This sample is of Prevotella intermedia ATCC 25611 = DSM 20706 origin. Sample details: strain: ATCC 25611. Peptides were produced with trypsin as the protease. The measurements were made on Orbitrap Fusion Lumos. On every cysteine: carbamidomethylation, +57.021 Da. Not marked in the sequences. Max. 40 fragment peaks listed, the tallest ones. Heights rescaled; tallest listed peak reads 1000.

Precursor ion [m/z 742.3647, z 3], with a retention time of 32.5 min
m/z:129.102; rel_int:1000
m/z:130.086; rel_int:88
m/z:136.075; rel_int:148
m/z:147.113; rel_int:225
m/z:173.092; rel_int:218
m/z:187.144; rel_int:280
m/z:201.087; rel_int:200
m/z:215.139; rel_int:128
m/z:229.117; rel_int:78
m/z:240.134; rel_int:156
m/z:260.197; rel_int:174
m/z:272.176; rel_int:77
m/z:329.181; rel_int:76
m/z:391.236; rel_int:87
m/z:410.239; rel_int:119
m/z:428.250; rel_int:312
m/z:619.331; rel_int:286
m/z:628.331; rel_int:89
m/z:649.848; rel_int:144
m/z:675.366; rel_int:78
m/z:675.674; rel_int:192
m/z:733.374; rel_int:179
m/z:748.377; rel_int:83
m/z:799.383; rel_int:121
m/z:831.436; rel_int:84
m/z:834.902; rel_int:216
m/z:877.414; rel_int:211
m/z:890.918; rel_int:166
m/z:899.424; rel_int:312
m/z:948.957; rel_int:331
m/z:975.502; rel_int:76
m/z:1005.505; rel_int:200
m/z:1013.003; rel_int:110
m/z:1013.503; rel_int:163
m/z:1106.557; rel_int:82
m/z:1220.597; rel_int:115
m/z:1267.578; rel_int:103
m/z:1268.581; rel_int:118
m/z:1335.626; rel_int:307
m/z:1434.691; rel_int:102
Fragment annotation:
m/z 147.113: y1 +K
m/z 260.197: y2 +L
m/z 391.236: y3 +M
m/z 619.331: y5 +PM
m/z 748.377: y6 +E
m/z 877.414: y7 +E
m/z 1106.557: y9 +TK
m/z 1335.626: y11 +DN
m/z 1434.691: y12 +V
m/z 799.383: y13(2+) +Y
m/z 834.902: y14(2+) +A
m/z 899.424: y15(2+) +E
m/z 948.957: y16(2+) +V
m/z 1013.003: y17(2+) +K
m/z 675.674: y17(3+)
m/z 201.087: b2 +AE
m/z 329.181: b3 +K
m/z 428.250: b4 +V
m/z 628.331: b6 +EA
m/z 129.102: y1-H2O
m/z 130.086: y1-NH3
m/z 890.918: y15-NH3(2+)
m/z 410.239: b4-H2O
m/z 173.092: a2
m/z 229.117: int(VE)
m/z 136.075: immonium Y
m/z 1013.503: y17(2+) isotope
Call: AEKVEAYVDNTKEEPMMLK
Probability correct: 99%
Mods: none
Chemical formula: C96H157N23O33S2
Theoretical neutral mass: 2224.0756 Da
Share of listed intensity explained: 76%
Observed mass: 2224.072 Da